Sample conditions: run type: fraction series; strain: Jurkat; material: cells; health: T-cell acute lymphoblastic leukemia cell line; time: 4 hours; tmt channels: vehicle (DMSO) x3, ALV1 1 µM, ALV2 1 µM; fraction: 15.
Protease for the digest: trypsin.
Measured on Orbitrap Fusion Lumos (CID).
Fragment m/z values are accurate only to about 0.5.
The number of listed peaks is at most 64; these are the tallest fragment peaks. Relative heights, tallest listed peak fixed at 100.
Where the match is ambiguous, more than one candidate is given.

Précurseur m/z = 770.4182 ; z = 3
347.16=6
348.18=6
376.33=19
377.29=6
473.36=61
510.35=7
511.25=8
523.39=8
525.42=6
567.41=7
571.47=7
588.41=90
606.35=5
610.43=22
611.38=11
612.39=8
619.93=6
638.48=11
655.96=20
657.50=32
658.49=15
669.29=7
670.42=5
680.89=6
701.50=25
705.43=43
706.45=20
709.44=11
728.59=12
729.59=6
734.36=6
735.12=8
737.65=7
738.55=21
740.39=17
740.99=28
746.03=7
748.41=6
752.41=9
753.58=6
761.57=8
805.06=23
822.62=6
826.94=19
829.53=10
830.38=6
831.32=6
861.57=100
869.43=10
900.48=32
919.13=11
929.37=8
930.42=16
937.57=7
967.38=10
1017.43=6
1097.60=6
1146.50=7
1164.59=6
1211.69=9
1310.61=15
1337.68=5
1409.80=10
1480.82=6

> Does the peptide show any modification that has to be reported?
Yes, it carries carbamidomethylation on C8 and a TMT 6/10/11-plex tag on K19.

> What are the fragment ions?
376.33 y1, 377.29 y1 13C, 473.36 y2, 523.39 b5-H2O, 588.41 y3, 606.35 b11²⁺, 655.96 b12²⁺, 701.50 y4, 705.43 y11²⁺ or b13²⁺, 740.39 b7, 740.99 b14²⁺, 805.06 b15²⁺, 829.53 y5, 830.38 y5 13C, 861.57 b16²⁺, 900.48 b8 or y6, 919.13 b17²⁺, 967.38 b18²⁺, 1211.69 b11, 1310.61 b12, 1409.80 b13 or y11, 1480.82 b14

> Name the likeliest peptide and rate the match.
VQIEAAQC(+57.02)PDVVVAQIDPK(+229.16) [secure, 99%]

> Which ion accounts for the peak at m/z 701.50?
m/z 701.50: y4, the last 4 residues (IDPK), charge 1+.

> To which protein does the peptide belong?
Gem-associated protein 2 (GEMIN2, O14893), residues 56 to 74.